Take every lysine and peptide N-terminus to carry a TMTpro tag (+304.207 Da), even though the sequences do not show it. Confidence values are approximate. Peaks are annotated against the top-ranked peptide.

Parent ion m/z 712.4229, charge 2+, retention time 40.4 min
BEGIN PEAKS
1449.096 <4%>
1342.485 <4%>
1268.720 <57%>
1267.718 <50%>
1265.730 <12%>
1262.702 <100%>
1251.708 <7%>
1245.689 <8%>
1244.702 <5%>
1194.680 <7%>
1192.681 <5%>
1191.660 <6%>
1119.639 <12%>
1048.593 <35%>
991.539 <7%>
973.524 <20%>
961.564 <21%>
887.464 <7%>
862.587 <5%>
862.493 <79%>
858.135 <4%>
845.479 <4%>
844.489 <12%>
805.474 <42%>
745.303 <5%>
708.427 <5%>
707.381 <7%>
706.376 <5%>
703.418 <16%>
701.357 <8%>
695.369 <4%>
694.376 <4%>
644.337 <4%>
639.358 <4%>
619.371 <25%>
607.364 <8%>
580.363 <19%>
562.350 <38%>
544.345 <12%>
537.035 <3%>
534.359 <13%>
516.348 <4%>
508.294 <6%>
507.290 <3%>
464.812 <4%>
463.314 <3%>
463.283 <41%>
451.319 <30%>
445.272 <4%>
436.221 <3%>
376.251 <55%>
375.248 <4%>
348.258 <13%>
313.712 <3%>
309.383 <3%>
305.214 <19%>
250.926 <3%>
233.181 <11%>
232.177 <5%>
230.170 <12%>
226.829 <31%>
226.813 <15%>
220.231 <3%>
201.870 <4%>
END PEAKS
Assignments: 451.319 is y1 +K, 580.363 is y2 +E, 708.427 is y3 +Q, 805.474 is y4 +P, 862.493 is y5 +G, 961.564 is y6 +V, 1048.593 is y7 +S, 376.251 is b1 +A, 463.283 is b2 +S, 562.350 is b3 +V, 619.371 is b4 +G, 844.489 is b6 +PQ, 973.524 is b7 +E, 445.272 is b2-H2O, 544.345 is b3-H2O, 348.258 is a1, 534.359 is a3, 703.418 is prec-H2O++, 305.214 is tag ion
Peptide: ASVGPQEK
Certainty: almost certain, 99%
Other contenders: none in contention
PTMs: only the fixed ones; Calculated monoisotopic mass: 1422.8328 Da; Precursor error: -1.1 ppm; Backbone bonds with an ion: 7 of 7; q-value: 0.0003; Source protein: ADP-heptose synthase (rfaE, Q6MPW9); Species: Bdellovibrio bacteriovorus; Measured neutral mass: 1422.831 Da; Order not shown by the fragments: none

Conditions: The sample analysed here came from Bdellovibrio bacteriovorus HD100. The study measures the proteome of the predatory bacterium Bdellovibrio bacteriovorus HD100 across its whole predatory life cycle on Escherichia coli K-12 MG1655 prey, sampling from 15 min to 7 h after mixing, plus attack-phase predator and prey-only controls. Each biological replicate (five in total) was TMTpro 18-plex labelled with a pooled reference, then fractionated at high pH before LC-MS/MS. The sample: strain: HD100 and K-12 MG1655; material: cell pellet; genotype: wild type; medium: Ca/HEPES buffer. The digest was prepared with trypsin. Instrument: Orbitrap Fusion Lumos.